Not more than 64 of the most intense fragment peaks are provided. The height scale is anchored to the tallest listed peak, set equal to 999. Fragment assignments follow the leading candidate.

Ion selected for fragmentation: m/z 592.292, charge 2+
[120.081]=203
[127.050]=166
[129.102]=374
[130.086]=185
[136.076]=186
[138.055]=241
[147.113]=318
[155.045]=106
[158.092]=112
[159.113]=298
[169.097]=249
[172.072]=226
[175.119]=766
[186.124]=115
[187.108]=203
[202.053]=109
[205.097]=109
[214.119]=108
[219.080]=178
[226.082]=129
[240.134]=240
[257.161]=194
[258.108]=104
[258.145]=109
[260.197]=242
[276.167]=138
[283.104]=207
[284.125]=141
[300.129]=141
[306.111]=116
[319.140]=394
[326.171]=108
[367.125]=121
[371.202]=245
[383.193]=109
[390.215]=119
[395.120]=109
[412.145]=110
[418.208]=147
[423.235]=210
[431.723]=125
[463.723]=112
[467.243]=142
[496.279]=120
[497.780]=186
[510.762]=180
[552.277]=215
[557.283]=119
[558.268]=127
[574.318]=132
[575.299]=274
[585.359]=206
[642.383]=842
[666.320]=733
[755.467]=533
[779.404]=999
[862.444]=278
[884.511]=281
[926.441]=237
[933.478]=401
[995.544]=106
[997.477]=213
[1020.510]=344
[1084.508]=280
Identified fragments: {"y1 +R": 175.119, "y2 +T": 276.167, "y3 +F": 423.235, "y4 +E": 552.277, "y5 +N": 666.320, "y6 +L": 779.404, "y7 +M[Oxidation]": 926.441, "y7²⁺": 463.723, "y8 +A": 997.477, "y9 +S": 1084.508, "b2 +VS": 187.108, "b3 +A": 258.145, "y1-NH3": 158.092, "y7-CH4SO": 862.444, "y7-CH4SO²⁺": 431.723, "y8-CH4SO": 933.478, "y9-CH4SO": 1020.510, "b2-H2O": 169.097, "b3-H2O": 240.134, "a2": 159.113, "int SAM[Oxidation]": 306.111, "immonium F": 120.081}
Call: VSAM[Oxidation]LNEFTR, firm, 99%
Modifications: oxidation on M4
Explained intensity: 44%
Bonds covered: 9 of 9
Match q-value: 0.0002
Order not shown by the fragments: none

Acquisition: Enzymatic digestion was performed using trypsin. Instrument: Orbitrap Exploris 480 (fragmentation by HCD).